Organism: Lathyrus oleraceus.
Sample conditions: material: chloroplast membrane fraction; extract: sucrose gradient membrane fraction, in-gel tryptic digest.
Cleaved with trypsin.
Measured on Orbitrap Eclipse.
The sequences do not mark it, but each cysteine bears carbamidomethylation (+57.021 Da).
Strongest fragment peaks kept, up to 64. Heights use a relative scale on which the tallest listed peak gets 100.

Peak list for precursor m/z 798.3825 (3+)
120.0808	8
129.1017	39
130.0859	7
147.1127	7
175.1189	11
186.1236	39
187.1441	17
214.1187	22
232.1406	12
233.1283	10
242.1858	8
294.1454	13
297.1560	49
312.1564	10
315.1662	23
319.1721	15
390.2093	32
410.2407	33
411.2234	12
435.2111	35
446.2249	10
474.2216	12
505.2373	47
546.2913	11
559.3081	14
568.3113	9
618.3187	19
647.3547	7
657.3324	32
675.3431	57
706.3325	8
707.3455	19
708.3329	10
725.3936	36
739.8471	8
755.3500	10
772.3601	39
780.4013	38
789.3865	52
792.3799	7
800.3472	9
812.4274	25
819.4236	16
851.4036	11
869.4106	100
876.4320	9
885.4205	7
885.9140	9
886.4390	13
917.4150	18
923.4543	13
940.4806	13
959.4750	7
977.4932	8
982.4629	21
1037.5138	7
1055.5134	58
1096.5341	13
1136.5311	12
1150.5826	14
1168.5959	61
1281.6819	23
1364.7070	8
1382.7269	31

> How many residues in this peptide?
Number of residues: 24.

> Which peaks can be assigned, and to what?
175.1189 → y1
232.1406 → y2
319.1721 → y3
390.2093 → y4
505.2373 → y5
618.3187 → y6
675.3431 → y7
789.3865 → y8
886.4390 → y9
242.1858 → b2
559.3081 → b5
819.4236 → b7
977.4932 → b9
657.3324 → y7-H2O
772.3601 → y8-NH3
435.2111 → y9-NH3++
1096.5341 → y11-H2O
959.4750 → b9-H2O
792.3799 → parent-H2O+++
446.2249 → KTDT internal

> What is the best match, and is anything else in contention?
  IKTDTPYGTGGGMDLPNGLDASGR [99%]

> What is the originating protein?
Photosystem II 10 kDa polypeptide, chloroplastic (KIW84_010153, A0A9D5BDU1, Pisum sativum), residues 43 to 66.

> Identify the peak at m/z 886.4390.
m/z: 886.4390 | Ion: y9 | Description: the last 9 residues (PNGLDASGR), charge 1+